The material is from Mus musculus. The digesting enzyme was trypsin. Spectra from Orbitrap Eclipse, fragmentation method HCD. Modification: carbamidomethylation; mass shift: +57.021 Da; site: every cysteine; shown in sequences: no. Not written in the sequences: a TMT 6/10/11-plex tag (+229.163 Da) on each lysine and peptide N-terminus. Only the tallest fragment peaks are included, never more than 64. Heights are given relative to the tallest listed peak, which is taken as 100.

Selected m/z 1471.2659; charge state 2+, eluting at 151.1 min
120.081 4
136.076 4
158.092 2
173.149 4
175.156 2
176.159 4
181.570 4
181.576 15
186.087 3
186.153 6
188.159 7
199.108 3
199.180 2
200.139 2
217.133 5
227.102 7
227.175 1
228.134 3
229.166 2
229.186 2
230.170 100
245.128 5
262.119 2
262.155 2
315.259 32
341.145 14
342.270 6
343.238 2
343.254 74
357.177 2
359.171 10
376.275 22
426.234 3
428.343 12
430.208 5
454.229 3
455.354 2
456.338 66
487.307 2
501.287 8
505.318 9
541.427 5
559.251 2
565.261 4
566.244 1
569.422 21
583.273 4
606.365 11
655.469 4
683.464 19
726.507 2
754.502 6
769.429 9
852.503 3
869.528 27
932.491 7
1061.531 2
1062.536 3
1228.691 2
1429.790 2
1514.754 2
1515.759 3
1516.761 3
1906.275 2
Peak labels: 120.081 immonium F | 136.076 immonium Y | 158.092 internal NA-CO | 186.087 internal NA | 199.108 internal EP-CO | 199.180 internal LI-CO | 200.139 internal IN-CO | 217.133 internal PF-CO | 227.102 internal EP | 227.175 internal LI | 228.134 internal IN | 230.170 cleaved tag | 245.128 internal PF | 262.119 internal FN | 315.259 a1 | 341.145 internal PEN | 343.254 b1 | 357.177 internal ENL | 359.171 internal PFN | 376.275 y1 | 428.343 a2 | 430.208 internal PFNA | 454.229 internal PENL | 456.338 b2 | 487.307 y2-H2O | 505.318 y2 | 541.427 a3 | 559.251 internal PFNAE | 569.422 b3 | 583.273 internal PENLE | 606.365 y3 | 655.469 a4 | 683.464 b4 | 726.507 a5 | 754.502 b5 | 769.429 y4 | 852.503 b6-NH3 | 869.528 b6 | 932.491 y5 | 1061.531 y6 | 1514.754 y10 | 1515.759 y10 M+1 | 1516.761 y10 M+2
Call: LLINADPFNAEPENLEYYTEK (99%)
Molecular formula: C129[13C]8H207N27[15N]2O42; Precursor error: +0.3 ppm; Backbone bonds with an ion: 13 of 20; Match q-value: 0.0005; Measured neutral mass: 2940.517 Da